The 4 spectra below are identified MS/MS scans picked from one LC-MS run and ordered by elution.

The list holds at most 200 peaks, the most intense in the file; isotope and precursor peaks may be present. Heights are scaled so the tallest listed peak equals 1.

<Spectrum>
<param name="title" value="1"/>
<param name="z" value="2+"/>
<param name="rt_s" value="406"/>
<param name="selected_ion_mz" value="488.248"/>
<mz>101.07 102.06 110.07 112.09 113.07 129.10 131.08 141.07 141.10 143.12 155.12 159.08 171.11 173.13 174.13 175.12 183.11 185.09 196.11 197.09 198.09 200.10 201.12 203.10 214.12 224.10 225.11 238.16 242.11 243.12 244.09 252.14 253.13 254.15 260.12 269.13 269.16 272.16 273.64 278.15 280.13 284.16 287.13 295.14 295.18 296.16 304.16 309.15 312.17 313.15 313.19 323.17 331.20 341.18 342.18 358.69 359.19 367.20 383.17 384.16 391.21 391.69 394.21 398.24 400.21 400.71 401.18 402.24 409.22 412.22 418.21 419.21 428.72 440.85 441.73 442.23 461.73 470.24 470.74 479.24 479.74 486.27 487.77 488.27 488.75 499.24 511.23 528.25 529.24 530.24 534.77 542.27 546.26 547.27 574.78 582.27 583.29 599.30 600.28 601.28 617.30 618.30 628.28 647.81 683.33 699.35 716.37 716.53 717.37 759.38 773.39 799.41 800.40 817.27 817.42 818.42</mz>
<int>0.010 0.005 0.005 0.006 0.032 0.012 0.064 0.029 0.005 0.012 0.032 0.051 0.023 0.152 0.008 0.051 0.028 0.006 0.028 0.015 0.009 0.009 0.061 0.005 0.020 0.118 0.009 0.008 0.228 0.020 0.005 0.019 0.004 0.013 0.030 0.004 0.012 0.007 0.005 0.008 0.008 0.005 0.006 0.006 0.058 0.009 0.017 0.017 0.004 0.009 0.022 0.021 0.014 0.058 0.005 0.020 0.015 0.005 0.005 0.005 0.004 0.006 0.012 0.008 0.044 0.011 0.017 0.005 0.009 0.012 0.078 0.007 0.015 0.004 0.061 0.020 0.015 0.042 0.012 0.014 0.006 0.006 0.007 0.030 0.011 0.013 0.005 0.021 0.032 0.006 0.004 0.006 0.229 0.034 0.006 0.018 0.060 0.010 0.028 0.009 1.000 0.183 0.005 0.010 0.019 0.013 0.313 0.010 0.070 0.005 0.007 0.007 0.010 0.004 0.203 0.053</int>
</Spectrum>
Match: GTTVAQNER
Probability: 99%
Also possible: none
Assigned peaks: immonium Q = 101.07; immonium E = 102.06; immonium R-17 = 112.09; a2 = 131.08; b2-18 = 141.07; VA-28 internal = 143.12; b2 = 159.08; VA internal = 171.11; TV-28 internal = 173.13; TV-28 internal isotope = 174.13; y1 = 175.12; TV-18 internal = 183.11; TT-18 internal = 185.09; AQ internal = 200.10; TV internal = 201.12; TT internal = 203.10; b3-18 = 242.11; b3-18 isotope = 243.12; NE internal = 244.09; TVA-18 internal = 254.15; b3 = 260.12; TVA internal = 272.16; y4^2+ = 273.64; y2-17 = 287.13; y2 = 304.16; y5^2+ = 309.15; b4-18 = 341.18; b4-18 isotope = 342.18; y6^2+ = 358.69; y6^2+ isotope = 359.19; y7-18^2+ = 400.21; y7-18^2+ isotope = 400.71; y3-17 = 401.18; y7^2+ = 409.22; b5-18 = 412.22; y3 = 418.21; y3 isotope = 419.21; p-18^2+ = 479.24; p-18^2+ isotope = 479.74; y4-18 = 528.25; y4-17 = 529.24; y4-17 isotope = 530.24; y4 = 546.26; y4 isotope = 547.27; y5-18 = 599.30; y5-17 = 600.28; y5-17 isotope = 601.28; y5 = 617.30; y5 isotope = 618.30; y6-17 = 699.35; y6 = 716.37; y6 isotope = 717.37; y7-18 = 799.41; y7 = 817.42; y7 isotope = 818.42

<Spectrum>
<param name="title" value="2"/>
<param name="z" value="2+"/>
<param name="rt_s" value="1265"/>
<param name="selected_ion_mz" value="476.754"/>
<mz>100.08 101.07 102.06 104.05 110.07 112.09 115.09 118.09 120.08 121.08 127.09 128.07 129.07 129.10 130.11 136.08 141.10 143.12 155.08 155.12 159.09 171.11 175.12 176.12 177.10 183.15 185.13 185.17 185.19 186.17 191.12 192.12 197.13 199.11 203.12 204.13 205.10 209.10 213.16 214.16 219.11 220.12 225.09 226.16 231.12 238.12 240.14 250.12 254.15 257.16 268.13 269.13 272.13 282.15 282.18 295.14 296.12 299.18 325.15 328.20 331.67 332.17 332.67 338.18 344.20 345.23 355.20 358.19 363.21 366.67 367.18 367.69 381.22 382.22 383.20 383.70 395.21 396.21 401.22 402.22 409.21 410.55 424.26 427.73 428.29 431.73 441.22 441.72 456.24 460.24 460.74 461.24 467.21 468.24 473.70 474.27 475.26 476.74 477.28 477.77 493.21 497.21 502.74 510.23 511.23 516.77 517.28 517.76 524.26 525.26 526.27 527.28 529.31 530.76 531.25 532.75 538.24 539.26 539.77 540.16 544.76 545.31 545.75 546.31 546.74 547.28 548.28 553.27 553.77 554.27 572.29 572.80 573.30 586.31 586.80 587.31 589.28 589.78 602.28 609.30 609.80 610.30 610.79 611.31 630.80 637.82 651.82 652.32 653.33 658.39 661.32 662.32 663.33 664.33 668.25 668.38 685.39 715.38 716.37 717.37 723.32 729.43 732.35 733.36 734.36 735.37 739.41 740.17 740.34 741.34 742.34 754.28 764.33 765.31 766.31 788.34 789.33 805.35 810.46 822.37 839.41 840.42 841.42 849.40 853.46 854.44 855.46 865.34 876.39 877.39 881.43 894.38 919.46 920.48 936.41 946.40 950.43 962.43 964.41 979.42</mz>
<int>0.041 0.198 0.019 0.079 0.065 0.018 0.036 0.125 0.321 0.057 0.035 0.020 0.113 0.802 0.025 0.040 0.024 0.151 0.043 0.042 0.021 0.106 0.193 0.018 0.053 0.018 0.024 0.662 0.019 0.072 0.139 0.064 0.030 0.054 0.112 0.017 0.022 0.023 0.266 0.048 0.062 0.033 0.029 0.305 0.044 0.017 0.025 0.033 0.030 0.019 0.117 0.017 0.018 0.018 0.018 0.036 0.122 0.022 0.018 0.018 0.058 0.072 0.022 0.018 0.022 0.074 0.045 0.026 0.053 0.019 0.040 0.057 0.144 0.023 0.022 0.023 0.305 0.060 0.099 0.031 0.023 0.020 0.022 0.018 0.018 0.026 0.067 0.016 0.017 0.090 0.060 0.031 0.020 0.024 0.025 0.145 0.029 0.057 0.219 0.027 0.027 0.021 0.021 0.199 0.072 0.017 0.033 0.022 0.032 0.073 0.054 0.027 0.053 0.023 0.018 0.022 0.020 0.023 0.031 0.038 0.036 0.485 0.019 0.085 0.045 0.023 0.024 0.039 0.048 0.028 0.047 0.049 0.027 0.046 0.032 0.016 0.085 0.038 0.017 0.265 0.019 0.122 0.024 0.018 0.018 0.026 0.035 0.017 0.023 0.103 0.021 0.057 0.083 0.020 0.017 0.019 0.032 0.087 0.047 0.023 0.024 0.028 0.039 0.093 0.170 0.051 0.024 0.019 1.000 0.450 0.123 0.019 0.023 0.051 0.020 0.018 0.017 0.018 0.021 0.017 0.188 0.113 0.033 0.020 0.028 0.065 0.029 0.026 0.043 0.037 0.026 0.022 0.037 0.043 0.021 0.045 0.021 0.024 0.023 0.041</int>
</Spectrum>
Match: IVMVDGYR
Probability: 99%
Also possible: none
Assigned peaks: immonium M = 104.05; immonium R-17 = 112.09; immonium Y = 136.08; y1 = 175.12; y1 isotope = 176.12; a2 = 185.17; a2 isotope = 186.17; b2 = 213.16; b2 isotope = 214.16; VDG internal = 272.13; y2 = 338.18; b3 = 344.20; y3 = 395.21; y3 isotope = 396.21; p-17^2+ = 468.24; y4-17 = 493.21; y4 = 510.23; y4 isotope = 511.23; y5 = 609.30; y5 isotope = 610.30; y5 2nd isotope = 611.31; y6-17 = 723.32; y6 = 740.34; y6 isotope = 741.34; y6 2nd isotope = 742.34; y7 = 839.41; y7 isotope = 840.42; y7 2nd isotope = 841.42
Probably mixed in: KTPERDGYSAIQLGFGEKPER (5+, m/z 476.45): y3 = 401.22; b4 = 456.24; y4 = 529.31; y6 = 715.38; y8 = 919.46

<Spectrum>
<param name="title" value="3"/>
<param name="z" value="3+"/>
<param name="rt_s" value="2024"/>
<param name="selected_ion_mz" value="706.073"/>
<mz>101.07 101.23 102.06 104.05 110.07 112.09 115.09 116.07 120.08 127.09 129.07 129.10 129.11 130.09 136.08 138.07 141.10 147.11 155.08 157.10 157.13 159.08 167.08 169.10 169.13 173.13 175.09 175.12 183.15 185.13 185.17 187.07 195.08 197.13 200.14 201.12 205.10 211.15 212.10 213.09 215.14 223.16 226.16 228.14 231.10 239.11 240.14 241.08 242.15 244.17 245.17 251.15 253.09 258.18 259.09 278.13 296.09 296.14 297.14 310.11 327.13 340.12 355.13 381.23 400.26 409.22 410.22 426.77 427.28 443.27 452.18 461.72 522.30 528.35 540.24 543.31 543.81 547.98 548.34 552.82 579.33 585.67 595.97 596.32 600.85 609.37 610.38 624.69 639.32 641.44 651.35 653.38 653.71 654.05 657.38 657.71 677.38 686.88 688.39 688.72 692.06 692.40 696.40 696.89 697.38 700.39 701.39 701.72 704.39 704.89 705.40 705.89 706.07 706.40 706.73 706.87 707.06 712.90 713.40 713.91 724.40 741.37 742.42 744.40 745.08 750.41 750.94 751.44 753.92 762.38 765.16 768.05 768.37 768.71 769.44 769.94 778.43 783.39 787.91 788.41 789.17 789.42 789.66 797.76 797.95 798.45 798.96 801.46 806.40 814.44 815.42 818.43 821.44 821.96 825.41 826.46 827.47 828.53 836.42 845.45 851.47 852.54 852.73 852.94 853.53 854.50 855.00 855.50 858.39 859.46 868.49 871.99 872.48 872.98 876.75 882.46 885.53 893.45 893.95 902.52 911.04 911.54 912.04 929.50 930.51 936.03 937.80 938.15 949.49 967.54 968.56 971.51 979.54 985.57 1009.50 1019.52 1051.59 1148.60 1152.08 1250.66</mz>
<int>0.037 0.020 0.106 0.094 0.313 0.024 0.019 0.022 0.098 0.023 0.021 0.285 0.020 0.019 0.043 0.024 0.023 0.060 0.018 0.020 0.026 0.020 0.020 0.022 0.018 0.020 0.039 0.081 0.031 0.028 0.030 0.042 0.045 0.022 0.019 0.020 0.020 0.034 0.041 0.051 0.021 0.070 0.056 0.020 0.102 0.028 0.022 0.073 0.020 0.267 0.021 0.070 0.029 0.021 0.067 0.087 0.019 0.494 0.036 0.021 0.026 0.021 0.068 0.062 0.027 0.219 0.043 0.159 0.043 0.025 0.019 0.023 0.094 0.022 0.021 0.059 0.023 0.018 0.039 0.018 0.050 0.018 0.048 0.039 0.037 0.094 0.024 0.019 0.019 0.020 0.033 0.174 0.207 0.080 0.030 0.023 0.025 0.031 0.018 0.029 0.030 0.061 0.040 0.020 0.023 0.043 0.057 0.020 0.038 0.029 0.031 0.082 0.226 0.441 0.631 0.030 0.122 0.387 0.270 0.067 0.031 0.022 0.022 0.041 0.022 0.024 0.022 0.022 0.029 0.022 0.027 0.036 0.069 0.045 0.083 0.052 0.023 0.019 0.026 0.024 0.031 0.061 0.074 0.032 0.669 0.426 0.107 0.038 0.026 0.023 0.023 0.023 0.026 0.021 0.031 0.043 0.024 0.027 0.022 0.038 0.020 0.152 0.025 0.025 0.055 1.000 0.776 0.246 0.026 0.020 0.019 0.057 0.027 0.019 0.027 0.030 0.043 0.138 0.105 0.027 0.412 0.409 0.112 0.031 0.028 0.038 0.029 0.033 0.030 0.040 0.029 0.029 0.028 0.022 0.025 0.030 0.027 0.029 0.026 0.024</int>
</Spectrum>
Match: SAHILGIPIEAEGALEIARR
Probability: 90%
Also possible: none
Assigned peaks: GA-28 internal = 101.07; immonium E = 102.06; immonium H = 110.07; immonium R-17 = 112.09; GA internal = 129.07; immonium R = 129.11; AL-28 internal = 157.13; b2 = 159.08; y1 = 175.12; IP-28 internal = 183.15; AL internal = 185.13; EG internal = 187.07; IP internal = 211.15; HI-28 internal = 223.16; GAL internal = 242.15; HI internal = 251.15; y4^2+ = 258.18; b3-18 = 278.13; b3 = 296.14; b3 isotope = 297.14; a4 = 381.23; b4 = 409.22; b4 isotope = 410.22; y8^2+ = 443.27; b5 = 522.30; y10^2+ = 543.31; y10^2+ isotope = 543.81; b6 = 579.33; y18^3+ = 653.38; y18^3+ isotope = 653.71; y18^3+ 2nd isotope = 654.05; p-17^3+ = 700.39; y13-17^2+ = 704.39; p^3+ = 706.07; p^3+ isotope = 706.40; p^3+ 2nd isotope = 706.73; y13^2+ = 712.90; y13^2+ isotope = 713.40; y13^2+ 2nd isotope = 713.91; y14^2+ = 769.44; y14^2+ isotope = 769.94; y15^2+ = 797.95; y15^2+ isotope = 798.45; y15^2+ 2nd isotope = 798.96; y16^2+ = 854.50; y16^2+ isotope = 855.00; y16^2+ 2nd isotope = 855.50; y8 = 885.53; y17-17^2+ = 902.52; y17^2+ = 911.04; y17^2+ isotope = 911.54; y17^2+ 2nd isotope = 912.04

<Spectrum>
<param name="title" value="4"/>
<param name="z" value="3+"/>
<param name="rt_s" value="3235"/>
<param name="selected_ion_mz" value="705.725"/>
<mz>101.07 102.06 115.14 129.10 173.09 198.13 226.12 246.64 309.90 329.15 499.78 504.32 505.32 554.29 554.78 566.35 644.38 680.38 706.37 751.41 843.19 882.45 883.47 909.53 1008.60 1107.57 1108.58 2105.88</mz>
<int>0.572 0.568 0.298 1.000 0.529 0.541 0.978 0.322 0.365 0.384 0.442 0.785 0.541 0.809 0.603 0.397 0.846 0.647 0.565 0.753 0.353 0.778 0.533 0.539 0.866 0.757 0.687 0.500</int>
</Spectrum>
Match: IPLELLTEVPQMALTSGFR
Probability: 90%
Also possible: none
Assigned peaks: immonium Q = 101.07; immonium E = 102.06; y10^2+ = 554.29; b5 = 566.35; y6 = 680.38; y7 = 751.41; y8 = 882.45; b8 = 909.53; b9 = 1008.60; y10 = 1107.57; y10 isotope = 1108.58

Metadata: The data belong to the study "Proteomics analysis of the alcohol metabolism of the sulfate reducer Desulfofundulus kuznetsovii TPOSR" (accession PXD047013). The sample analysed here came from Desulfofundulus sp. TPOSR. Experimental condition: strain: TPOSR (DSM 110707); genome: GCF_011393055.1; material: cells; treatment: lactate (20 mM) as electron donor; time: mid-exponential phase. The digestion used trypsin. Instrument and fragmentation method: Orbitrap Exploris 480, HCD.